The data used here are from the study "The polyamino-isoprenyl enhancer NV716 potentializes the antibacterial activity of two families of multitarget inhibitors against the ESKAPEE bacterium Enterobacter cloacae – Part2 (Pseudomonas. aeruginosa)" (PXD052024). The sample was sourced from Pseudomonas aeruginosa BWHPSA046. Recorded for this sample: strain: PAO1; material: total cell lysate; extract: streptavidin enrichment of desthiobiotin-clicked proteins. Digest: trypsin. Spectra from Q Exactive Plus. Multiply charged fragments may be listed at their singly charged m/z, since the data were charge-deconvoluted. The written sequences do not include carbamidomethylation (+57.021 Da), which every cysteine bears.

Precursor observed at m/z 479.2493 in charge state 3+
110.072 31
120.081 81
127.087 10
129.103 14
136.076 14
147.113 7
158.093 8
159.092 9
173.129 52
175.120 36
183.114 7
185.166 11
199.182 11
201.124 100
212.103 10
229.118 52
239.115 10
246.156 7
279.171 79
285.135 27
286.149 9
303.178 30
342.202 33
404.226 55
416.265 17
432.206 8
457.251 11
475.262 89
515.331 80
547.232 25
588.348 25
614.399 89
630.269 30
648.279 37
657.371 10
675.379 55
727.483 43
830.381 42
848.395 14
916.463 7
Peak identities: [(175.12, "y1 +R"), (246.16, "y2 +A"), (303.18, "y3 +G"), (404.23, "y4 +T"), (475.26, "y5 +A"), (588.35, "y6 +L"), (675.38, "y7 +S"), (285.14, "b2 +HF"), (432.21, "b3 +F"), (547.23, "b4 +D"), (648.28, "b5 +T"), (848.40, "b7 +LS"), (158.09, "y1-NH3"), (286.15, "y3-NH3"), (457.25, "y5-H2O"), (657.37, "y7-H2O"), (630.27, "b5-H2O"), (830.38, "b7-H2O"), (173.13, "internal LS-CO"), (183.11, "internal LS-H2O"), (201.12, "internal LS"), (110.07, "imm. H"), (120.08, "imm. F")]
Candidate: HFFDTLSLATGAR (very high, 99%)
Calculated monoisotopic mass: 1434.7256 Da
Error: +0.4 ppm
Bond coverage: 11 of 12
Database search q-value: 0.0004
Protein: Glycine dehydrogenase (decarboxylating) 1 (gcvP1, Q9I137)
Residues: 390-402
Organism: Pseudomonas aeruginosa